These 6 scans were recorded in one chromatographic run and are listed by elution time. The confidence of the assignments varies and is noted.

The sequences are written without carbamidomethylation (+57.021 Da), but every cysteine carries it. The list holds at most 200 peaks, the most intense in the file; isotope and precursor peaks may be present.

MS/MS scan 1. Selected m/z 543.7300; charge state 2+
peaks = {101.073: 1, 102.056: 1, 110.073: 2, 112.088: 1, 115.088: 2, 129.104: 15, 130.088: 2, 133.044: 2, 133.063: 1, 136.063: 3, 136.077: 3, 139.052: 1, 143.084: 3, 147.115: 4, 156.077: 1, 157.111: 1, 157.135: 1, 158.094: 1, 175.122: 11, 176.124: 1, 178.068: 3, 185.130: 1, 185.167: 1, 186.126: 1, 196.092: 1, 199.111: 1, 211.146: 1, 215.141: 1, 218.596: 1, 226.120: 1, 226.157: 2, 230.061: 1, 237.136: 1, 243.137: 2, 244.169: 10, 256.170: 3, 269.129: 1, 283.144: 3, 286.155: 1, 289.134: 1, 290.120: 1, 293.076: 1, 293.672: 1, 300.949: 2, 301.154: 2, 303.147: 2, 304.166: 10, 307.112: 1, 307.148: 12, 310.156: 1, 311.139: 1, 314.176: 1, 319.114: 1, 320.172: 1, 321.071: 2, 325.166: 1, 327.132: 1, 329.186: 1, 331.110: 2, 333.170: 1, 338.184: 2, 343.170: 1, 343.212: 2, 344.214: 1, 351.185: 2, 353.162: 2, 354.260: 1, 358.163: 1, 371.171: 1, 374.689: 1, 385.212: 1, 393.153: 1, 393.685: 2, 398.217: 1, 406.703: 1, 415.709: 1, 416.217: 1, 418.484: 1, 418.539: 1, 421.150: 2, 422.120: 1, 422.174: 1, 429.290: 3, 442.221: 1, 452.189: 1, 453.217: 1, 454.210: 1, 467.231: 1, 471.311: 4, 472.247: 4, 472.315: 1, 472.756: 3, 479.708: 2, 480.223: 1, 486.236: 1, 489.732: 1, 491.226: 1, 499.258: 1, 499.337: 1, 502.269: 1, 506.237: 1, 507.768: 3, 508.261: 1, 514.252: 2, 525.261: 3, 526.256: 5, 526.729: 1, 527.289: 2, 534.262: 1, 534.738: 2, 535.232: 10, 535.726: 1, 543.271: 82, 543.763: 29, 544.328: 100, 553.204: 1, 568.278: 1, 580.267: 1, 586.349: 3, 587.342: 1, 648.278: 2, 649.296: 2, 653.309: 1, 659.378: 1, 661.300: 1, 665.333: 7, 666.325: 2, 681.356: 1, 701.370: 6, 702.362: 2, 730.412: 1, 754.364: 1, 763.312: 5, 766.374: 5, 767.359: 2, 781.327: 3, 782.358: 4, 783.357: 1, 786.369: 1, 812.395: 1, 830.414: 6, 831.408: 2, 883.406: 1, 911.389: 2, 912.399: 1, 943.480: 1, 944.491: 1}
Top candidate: CCTPTEYR
Estimated confidence: more likely than not
Fragment matches:
- 175.122: y1
- 338.184: y2
- 467.231: y3
- 568.278: y4
- 665.333: y5
- 333.170: y5^2+
- 766.374: y6
- 321.071: b2
- 422.120: b3
- 157.111: y1-18
- 158.094: y1-17
- 320.172: y2-18
- 374.689: y6-18^2+
- 133.044: a1
- 293.076: a2
- 102.056: imm. E
- 112.088: imm. R-17
- 136.077: imm. Y
- 176.124: y1 isotope

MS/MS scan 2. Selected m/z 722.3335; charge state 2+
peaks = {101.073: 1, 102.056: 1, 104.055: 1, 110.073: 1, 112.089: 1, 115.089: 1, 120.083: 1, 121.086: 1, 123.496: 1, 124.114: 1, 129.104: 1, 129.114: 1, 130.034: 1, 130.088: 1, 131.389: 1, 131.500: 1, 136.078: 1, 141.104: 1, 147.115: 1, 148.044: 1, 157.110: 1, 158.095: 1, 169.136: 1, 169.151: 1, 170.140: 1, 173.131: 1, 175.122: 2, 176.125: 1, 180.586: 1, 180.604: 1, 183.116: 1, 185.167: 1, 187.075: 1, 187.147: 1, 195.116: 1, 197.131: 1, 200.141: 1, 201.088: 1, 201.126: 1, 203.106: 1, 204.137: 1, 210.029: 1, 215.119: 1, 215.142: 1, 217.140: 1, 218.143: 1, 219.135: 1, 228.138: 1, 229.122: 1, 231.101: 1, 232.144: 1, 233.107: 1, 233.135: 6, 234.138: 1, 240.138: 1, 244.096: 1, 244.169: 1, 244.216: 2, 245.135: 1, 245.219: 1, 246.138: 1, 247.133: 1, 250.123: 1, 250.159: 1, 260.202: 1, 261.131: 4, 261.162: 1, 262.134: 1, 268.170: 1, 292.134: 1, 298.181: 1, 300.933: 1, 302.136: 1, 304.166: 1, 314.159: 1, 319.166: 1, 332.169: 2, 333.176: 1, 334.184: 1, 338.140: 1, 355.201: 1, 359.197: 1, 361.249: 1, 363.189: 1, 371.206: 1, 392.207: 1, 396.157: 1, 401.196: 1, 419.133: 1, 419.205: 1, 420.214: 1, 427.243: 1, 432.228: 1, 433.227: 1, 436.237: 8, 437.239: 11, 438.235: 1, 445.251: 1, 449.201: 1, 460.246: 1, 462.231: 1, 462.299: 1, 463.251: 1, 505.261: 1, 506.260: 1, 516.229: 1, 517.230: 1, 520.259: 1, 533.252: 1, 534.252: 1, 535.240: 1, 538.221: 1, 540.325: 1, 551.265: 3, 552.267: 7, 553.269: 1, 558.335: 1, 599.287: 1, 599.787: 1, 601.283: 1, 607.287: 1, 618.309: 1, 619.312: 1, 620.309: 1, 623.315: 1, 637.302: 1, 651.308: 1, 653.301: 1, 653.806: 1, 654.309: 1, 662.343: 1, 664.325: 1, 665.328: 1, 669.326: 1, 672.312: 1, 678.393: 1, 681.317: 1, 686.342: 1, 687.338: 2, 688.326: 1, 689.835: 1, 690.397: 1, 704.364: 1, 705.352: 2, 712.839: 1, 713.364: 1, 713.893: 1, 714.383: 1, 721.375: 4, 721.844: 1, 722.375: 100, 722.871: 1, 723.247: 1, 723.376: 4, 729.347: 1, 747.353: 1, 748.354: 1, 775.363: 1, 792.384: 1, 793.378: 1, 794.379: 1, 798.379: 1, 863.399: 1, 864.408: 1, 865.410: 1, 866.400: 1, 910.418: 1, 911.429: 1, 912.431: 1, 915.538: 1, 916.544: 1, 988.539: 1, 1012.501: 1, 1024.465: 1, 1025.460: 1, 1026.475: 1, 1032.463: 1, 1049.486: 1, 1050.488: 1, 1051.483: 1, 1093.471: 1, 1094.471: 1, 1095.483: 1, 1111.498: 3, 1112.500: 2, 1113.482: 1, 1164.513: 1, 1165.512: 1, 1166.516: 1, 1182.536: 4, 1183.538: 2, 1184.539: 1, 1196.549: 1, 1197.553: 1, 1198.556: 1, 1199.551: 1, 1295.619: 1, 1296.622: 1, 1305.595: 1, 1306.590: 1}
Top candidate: M(+15.99)LASNYEWQER via the M+1 peak
Estimated confidence: almost certain
Bonds covered: 10 of 10 | Residues the ladder does not order: none
Fragment matches:
- 175.122: y1
- 304.166: y2
- 432.228: y3
- 618.309: y4
- 747.353: y5
- 910.418: y6
- 1024.465: y7
- 1111.498: y8
- 1182.536: y9
- 1295.619: y10
- 261.131: b2
- 332.169: b3
- 419.205: b4
- 533.252: b5
- 157.110: y1-18
- 158.095: y1-17
- 601.283: y4-17
- 729.347: y5-18
- 1094.471: y8-17
- 1165.512: y9-17
- 197.131: b2-64
- 268.170: b3-64
- 314.159: b3-18
- 355.201: b4-64
- 401.196: b4-18
- 233.135: a2
- 689.835: prec-64^2+
- 101.073: imm. Q
- 102.056: imm. E
- 104.055: imm. M
- 112.089: imm. R-17
- 136.078: imm. Y
- 176.125: y1 isotope
- 234.138: a2 isotope
- 262.134: b2 isotope
- 433.227: y3 isotope
- 534.252: b5 isotope
- 619.312: y4 isotope
- 748.354: y5 isotope
- 911.429: y6 isotope
- 912.431: y6 2nd isotope
- 1025.460: y7 isotope
- 1095.483: y8-17 isotope
- 1112.500: y8 isotope
- 1166.516: y9-17 isotope
- 1183.538: y9 isotope
- 1184.539: y9 2nd isotope
- 1296.622: y10 isotope

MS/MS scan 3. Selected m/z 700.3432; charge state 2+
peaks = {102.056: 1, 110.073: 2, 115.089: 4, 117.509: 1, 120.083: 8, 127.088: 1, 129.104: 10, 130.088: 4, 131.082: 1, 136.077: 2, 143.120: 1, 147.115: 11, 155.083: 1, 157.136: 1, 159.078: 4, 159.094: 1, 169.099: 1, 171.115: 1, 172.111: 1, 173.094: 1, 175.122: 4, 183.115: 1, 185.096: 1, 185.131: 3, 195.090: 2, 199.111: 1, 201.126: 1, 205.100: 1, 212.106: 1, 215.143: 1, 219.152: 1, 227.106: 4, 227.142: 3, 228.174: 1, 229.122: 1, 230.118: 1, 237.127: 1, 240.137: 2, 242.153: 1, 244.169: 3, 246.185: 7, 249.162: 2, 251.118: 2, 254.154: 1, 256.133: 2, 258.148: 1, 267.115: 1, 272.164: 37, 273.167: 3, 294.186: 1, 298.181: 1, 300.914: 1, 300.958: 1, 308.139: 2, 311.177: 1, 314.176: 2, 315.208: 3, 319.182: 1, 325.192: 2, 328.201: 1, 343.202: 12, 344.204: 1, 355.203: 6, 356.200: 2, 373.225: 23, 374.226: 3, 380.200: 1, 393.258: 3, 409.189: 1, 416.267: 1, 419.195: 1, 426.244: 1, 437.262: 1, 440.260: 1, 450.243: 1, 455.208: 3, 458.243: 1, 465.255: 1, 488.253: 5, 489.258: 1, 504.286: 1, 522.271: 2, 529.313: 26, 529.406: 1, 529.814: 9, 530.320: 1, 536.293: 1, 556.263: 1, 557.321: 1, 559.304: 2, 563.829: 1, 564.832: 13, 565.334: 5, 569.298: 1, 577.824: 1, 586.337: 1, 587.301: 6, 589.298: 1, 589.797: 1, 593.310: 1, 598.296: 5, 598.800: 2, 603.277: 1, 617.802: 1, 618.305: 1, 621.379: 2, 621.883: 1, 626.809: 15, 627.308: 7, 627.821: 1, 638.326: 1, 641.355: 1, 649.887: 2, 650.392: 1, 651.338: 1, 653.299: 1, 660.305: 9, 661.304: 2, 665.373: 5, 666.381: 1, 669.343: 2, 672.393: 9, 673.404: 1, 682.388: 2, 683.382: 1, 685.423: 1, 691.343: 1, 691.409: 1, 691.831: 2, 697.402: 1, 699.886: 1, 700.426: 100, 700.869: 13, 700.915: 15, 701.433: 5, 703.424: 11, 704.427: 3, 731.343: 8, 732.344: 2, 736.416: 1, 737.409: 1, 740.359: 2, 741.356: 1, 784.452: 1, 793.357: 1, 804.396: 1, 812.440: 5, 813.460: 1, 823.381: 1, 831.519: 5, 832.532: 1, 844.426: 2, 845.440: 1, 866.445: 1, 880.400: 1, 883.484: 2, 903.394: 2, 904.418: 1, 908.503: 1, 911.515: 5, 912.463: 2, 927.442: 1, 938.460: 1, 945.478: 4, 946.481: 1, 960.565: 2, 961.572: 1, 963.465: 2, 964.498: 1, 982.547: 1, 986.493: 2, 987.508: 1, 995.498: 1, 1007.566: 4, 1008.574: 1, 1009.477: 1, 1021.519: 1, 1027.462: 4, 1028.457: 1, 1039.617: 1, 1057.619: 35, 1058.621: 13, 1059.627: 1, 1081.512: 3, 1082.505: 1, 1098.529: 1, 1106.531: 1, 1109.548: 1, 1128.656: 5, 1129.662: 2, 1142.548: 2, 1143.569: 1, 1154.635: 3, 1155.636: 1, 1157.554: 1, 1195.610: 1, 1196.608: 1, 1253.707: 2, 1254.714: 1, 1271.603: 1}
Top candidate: FGPH(+15.99)TLAGDDPTR
Estimated confidence: more likely than not
Fragment matches:
- 175.122: y1
- 373.225: y3
- 488.253: y4
- 603.277: y5
- 660.305: y6
- 731.343: y7
- 844.426: y8
- 945.478: y9
- 1098.529: y10
- 598.296: y11^2+
- 626.809: y12^2+
- 205.100: b2
- 455.208: b4
- 556.263: b5
- 669.343: b6
- 1027.462: b10
- 356.200: y3-17
- 1081.512: y10-17
- 589.298: y11-18^2+
- 617.802: y12-18^2+
- 651.338: b6-18
- 691.343: prec-18^2+
- 691.831: prec-17^2+
- 242.153: LAG internal
- 308.139: GPH(+15.99) internal
- 343.202: TLAG internal
- 409.189: GPH(+15.99)T internal
- 465.255: PH(+15.99)TL internal
- 536.293: PH(+15.99)TLA internal
- 593.310: PH(+15.99)TLAG internal
- 110.073: imm. H
- 120.083: imm. F
- 344.204: TLAG internal isotope
- 374.226: y3 isotope
- 489.258: y4 isotope
- 589.797: y11-18^2+ isotope
- 598.800: y11^2+ isotope
- 618.305: y12-18^2+ isotope
- 627.308: y12^2+ isotope
- 661.304: y6 isotope
- 732.344: y7 isotope
- 946.481: y9 isotope
- 1028.457: b10 isotope

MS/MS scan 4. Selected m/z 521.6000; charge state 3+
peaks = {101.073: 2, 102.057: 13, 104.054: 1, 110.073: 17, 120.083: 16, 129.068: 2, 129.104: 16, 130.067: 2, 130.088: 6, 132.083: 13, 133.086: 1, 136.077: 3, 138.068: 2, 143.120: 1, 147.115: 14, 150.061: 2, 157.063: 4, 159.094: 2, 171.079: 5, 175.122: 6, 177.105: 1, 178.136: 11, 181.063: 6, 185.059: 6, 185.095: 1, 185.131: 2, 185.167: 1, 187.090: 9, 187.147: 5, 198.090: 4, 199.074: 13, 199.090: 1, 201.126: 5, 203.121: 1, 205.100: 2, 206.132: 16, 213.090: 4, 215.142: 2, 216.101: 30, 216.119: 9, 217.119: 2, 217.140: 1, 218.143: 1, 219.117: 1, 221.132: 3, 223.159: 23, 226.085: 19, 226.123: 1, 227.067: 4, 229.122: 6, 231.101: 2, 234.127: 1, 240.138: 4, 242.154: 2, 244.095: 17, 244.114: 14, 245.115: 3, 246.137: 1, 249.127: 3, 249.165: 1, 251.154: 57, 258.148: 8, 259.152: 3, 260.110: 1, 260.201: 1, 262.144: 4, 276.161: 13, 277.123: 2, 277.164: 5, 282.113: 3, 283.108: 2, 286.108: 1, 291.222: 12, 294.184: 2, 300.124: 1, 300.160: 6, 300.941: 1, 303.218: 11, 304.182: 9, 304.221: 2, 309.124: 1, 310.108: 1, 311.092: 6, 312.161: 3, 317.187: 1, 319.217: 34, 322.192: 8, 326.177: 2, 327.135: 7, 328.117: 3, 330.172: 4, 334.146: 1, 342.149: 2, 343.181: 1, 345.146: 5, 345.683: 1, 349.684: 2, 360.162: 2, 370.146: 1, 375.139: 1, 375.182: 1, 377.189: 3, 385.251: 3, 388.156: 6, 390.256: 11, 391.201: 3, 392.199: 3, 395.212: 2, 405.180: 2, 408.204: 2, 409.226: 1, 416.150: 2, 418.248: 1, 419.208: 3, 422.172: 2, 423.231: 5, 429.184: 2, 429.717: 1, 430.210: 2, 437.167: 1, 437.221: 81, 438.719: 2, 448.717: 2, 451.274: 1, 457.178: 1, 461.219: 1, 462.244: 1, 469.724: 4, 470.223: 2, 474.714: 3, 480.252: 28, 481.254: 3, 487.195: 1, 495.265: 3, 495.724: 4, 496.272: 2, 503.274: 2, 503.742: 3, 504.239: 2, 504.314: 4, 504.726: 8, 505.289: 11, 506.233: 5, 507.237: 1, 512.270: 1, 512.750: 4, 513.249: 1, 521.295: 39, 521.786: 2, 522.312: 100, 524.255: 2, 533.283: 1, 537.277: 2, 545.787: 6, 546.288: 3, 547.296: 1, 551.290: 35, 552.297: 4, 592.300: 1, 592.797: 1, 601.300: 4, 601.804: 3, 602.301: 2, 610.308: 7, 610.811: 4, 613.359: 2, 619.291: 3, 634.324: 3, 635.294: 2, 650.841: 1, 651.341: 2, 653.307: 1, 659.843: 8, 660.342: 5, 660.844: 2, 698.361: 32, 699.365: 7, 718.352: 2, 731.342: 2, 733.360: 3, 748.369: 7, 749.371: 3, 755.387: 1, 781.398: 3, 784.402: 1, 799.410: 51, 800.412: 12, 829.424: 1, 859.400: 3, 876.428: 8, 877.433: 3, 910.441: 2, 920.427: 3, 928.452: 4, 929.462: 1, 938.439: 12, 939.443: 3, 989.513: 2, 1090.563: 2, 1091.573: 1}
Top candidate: GWVETIQNSEDKR via the M+1 peak
Estimated confidence: highly likely
Bonds covered: 10 of 12 | Residues the ladder does not order: G1-W2, S9-E10
Fragment matches:
- 175.122: y1
- 303.218: y2
- 418.248: y3
- 634.324: y5
- 748.369: y6
- 876.428: y7
- 438.719: y7^2+
- 989.513: y8
- 495.265: y8^2+
- 1090.563: y9
- 545.787: y9^2+
- 610.308: y10^2+
- 659.843: y11^2+
- 244.114: b2
- 343.181: b3
- 731.342: y6-17
- 859.400: y7-17
- 429.717: y7-18^2+
- 537.277: y9-17^2+
- 601.300: y10-18^2+
- 650.841: y11-18^2+
- 216.119: a2
- 781.398: prec^2+
- 101.073: imm. Q
- 102.057: imm. E
- 159.094: imm. W
- 245.115: b2 isotope
- 304.221: y2 isotope
- 546.288: y9^2+ isotope
- 601.804: y10-18^2+ isotope
- 602.301: y10-18^2+ 2nd isotope
- 610.811: y10^2+ isotope
- 651.341: y11-18^2+ isotope
- 660.342: y11^2+ isotope
- 660.844: y11^2+ 2nd isotope
- 749.371: y6 isotope
- 877.433: y7 isotope
- 1091.573: y9 isotope

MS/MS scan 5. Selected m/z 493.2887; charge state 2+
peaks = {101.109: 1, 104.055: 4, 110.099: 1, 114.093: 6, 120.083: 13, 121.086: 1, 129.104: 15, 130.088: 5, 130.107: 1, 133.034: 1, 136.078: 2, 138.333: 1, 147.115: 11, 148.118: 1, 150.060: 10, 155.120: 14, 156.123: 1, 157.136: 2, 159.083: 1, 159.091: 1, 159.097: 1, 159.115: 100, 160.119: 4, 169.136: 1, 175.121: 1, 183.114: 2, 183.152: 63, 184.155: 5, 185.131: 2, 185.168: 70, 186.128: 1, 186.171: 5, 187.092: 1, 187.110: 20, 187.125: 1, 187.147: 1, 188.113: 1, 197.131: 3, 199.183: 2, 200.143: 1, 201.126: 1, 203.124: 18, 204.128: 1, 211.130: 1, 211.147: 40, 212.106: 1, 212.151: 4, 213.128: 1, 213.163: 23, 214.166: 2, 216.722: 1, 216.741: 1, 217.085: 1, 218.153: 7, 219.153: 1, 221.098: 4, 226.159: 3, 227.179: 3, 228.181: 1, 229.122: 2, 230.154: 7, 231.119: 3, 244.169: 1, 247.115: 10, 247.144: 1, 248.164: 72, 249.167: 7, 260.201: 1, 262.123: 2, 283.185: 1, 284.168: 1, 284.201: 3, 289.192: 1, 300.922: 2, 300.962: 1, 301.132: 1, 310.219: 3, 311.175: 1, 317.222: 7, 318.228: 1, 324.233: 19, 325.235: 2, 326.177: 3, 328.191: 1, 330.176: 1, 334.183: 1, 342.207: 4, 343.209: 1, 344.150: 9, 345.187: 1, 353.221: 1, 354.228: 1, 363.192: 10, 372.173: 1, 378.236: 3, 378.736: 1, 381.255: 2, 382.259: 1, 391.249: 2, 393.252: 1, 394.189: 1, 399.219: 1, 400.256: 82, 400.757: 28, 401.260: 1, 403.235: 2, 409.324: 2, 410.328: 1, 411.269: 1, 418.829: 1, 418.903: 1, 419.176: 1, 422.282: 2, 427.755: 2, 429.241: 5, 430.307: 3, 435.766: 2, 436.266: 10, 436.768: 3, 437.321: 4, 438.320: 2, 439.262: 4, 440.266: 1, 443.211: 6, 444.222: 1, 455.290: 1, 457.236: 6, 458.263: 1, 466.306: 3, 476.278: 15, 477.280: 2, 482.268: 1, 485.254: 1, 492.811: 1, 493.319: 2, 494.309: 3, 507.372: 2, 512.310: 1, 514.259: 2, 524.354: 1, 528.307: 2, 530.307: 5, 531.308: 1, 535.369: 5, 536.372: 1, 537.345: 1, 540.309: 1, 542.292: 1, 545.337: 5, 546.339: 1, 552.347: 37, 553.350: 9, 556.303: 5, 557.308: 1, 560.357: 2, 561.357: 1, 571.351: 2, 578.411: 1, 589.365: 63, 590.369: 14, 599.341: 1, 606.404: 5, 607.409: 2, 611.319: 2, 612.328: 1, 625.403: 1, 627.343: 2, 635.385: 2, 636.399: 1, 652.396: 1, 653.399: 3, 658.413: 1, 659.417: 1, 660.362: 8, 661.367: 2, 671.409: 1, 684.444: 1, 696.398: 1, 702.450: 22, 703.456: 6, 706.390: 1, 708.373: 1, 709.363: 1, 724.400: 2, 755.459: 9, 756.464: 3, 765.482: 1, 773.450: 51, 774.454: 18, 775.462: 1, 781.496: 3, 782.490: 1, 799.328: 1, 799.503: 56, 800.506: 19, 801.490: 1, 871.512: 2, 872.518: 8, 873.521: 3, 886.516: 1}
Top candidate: no reliable match

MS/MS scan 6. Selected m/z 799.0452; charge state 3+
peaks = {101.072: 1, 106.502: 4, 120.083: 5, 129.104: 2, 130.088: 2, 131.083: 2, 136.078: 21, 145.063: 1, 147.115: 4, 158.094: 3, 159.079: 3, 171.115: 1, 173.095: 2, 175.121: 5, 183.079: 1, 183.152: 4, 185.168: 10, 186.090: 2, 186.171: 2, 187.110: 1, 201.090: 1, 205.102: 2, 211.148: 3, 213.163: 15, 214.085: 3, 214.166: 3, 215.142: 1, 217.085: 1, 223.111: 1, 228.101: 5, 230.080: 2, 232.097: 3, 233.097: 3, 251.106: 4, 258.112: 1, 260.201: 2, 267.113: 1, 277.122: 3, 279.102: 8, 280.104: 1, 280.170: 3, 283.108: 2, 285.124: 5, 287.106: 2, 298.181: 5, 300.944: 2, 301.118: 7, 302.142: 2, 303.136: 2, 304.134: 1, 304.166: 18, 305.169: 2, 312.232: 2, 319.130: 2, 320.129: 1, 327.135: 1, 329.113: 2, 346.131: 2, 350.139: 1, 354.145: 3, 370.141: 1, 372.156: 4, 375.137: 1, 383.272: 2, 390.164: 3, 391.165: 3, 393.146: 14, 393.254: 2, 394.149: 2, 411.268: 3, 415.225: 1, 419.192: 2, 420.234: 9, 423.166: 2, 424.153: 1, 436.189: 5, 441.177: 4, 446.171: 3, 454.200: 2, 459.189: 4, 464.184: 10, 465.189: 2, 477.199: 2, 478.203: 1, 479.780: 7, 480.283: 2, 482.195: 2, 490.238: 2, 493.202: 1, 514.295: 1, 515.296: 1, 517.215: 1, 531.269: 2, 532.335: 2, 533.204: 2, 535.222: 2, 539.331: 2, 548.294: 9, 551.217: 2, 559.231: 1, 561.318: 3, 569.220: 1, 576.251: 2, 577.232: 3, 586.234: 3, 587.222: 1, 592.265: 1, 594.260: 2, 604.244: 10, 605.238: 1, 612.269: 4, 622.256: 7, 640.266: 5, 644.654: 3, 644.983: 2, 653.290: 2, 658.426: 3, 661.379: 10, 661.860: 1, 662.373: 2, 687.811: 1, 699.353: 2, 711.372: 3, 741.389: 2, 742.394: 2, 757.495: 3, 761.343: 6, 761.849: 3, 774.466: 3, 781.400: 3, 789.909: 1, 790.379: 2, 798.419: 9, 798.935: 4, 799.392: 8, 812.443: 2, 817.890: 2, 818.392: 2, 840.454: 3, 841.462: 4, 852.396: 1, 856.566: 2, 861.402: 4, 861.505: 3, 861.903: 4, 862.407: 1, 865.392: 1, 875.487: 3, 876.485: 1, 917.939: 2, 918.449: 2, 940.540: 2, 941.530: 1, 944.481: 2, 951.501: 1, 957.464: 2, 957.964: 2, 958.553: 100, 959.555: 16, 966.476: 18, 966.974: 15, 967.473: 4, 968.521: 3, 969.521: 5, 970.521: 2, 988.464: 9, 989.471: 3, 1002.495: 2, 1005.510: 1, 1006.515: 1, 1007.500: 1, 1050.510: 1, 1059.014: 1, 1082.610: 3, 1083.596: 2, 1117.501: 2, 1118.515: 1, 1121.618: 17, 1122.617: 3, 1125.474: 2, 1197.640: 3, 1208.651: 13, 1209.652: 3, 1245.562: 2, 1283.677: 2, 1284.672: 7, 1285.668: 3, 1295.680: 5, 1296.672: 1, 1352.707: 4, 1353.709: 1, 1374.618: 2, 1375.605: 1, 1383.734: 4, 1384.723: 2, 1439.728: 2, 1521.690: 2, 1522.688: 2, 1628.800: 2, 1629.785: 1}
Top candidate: YDNAPLSIFEQEPTHYAN(+0.98)ER
Estimated confidence: almost certain
Bonds covered: 16 of 19 | Residues the ladder does not order: Y1-D2, P13-H15
Fragment matches:
- 175.121: y1
- 304.166: y2
- 419.192: y3
- 490.238: y4
- 653.290: y5
- 988.464: y8
- 1117.501: y9
- 1245.562: y10
- 1374.618: y11
- 687.811: y11^2+
- 1521.690: y12
- 817.890: y13^2+
- 861.402: y14^2+
- 917.939: y15^2+
- 966.476: y16^2+
- 1059.014: y18^2+
- 279.102: b2
- 393.146: b3
- 464.184: b4
- 158.094: y1-17
- 852.396: y14-18^2+
- 957.464: y16-18^2+
- 1050.510: y18-17^2+
- 375.137: b3-18
- 446.171: b4-18
- 251.106: a2
- 436.189: a4
- 280.170: PLS-18 internal
- 298.181: PLS internal
- 301.118: DNA internal
- 350.139: YAN(+0.98) internal
- 411.268: PLSI internal
- 101.072: imm. Q
- 120.083: imm. F
- 136.078: imm. Y
- 280.104: b2 isotope
- 305.169: y2 isotope
- 394.149: b3 isotope
- 465.189: b4 isotope
- 818.392: y13^2+ isotope
- 861.903: y14^2+ isotope
- 862.407: y14^2+ 2nd isotope
- 918.449: y15^2+ isotope
- 957.964: y16-18^2+ isotope
- 966.974: y16^2+ isotope
- 967.473: y16^2+ 2nd isotope
- 989.471: y8 isotope
- 1522.688: y12 isotope

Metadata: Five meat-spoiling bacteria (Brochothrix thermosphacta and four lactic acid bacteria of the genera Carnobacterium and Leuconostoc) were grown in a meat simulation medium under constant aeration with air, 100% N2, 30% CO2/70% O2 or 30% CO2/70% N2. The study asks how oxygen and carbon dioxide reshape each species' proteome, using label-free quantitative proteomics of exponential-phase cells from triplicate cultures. The sample: material: bacterial cells; medium: meat simulation medium; time: exponential growth phase. Proteins were proteolysed with trypsin. The measurements used Q Exactive HF-X as the mass spectrometer and HCD for fragmentation.